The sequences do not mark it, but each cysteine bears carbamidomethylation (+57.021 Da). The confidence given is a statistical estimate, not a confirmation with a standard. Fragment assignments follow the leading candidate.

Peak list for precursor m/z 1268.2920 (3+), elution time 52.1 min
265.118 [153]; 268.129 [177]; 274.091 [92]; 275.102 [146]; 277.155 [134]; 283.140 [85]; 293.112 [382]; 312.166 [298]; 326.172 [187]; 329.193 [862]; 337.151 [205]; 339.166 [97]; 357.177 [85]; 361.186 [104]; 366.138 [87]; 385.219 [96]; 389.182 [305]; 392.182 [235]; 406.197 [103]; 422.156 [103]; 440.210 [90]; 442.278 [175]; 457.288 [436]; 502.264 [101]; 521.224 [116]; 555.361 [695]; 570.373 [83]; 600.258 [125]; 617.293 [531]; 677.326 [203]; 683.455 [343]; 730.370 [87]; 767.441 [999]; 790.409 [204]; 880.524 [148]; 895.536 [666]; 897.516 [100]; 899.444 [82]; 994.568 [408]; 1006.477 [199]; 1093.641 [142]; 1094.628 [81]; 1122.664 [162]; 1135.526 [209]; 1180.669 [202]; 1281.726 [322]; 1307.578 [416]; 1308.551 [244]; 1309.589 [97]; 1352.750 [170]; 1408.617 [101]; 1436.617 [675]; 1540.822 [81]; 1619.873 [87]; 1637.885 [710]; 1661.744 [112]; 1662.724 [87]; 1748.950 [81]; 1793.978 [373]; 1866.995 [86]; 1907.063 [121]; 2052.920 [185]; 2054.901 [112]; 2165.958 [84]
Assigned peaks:
329.193 y3 +PGR
442.278 y4 +L
555.361 y5 +L
767.441 y7 +PD
880.524 y8 +I
994.568 y9 +N
1093.641 y10 +V
1180.669 y11 +S
1281.726 y12 +T
1352.750 y13 +A
1540.822 y15 +ST
1637.885 y16 +P
385.219 b3 +RVE
677.326 b5 +YE
339.166 b5^2+
790.409 b6 +L
1006.477 b8 +SE
1135.526 b9 +E
1307.578 b11 +GD
1436.617 b12 +E
1661.744 b14 +PQ
2052.920 b17 +YLD
312.166 y3-NH3
1619.873 y16-H2O
1408.617 a12
265.118 int(EY-CO)
275.102 int(EY-H2O)
277.155 int(YL)
293.112 int(EY)
326.172 int(DLP)
357.177 int(PSTA)
389.182 int(PQY)
392.182 int(VEY)
406.197 int(YEL)
422.156 int(EYE)
502.264 int(PQYL)
521.224 int(VEYE)
617.293 int(PQYLD)
First choice: RVEYELSEEGDEPQYLDLPSTATSVNIPDLLPGR (confident)
Monoisotopic mass: 3801.8585 Da | Error: -1.1 ppm | Share of listed intensity explained: 71% | Protein match: Fibronectin (FN1, P02751) | Neutral mass: 3801.854 Da | Residues the ladder does not order: R1-E3, Y4-E5, S7-E8, G10-D11, P13-Q14, Y15-D17, S20-T21, P28-D29, P32-R34

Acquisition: Origin (species): Homo sapiens. The sample: health: Merkel cell carcinoma; material: extracellular vesicles (exosomes) from cell culture; strain: MCC13. Note that fragmentation was by HCD.